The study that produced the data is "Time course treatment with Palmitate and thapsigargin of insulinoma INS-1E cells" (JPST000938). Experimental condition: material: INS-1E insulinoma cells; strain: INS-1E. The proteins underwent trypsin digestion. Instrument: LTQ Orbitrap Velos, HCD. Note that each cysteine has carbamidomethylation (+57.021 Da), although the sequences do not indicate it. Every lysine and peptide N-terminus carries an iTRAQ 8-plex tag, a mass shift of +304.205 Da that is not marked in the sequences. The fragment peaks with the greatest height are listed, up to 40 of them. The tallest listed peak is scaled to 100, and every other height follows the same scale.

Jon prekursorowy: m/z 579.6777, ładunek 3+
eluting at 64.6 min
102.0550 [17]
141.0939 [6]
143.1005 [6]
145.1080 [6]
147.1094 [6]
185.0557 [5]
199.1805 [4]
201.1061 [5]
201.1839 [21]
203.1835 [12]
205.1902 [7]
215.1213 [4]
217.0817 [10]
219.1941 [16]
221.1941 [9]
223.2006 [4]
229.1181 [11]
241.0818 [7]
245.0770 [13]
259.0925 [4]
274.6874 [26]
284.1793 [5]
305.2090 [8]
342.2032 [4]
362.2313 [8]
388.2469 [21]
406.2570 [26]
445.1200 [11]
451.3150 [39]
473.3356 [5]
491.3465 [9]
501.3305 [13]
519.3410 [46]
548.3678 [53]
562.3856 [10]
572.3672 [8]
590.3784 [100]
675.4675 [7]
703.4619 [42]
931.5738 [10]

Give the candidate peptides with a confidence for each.
TLALLDEEPK, 0.99

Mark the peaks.
102.0550 (immonium E); 217.0817 (internal DE-CO); 229.1181 (internal LD); 241.0818 (internal EE-H2O); 245.0770 (internal DE); 259.0925 (internal EE); 274.6874 (y(2) 2+); 305.2090 (whole tag); 342.2032 (internal LLD); 406.2570 (b(1)); 451.3150 (y(1)); 491.3465 (a(2)); 501.3305 (b(2)-H2O); 519.3410 (b(2)); 548.3678 (y(2)); 562.3856 (a(3)); 572.3672 (b(3)-H2O); 590.3784 (b(3)); 675.4675 (a(4)); 703.4619 (b(4)); 931.5738 (b(6))

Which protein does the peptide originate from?
Replication factor C subunit 1 (Rfc1, A6JDF1, Rattus norvegicus), residues 228 to 237.

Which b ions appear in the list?
b1, b2, b3, b4 and b6.

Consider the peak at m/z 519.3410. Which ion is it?
For m/z 519.3410, the assignment is b(2): the first 2 residues (TL), charge 1+.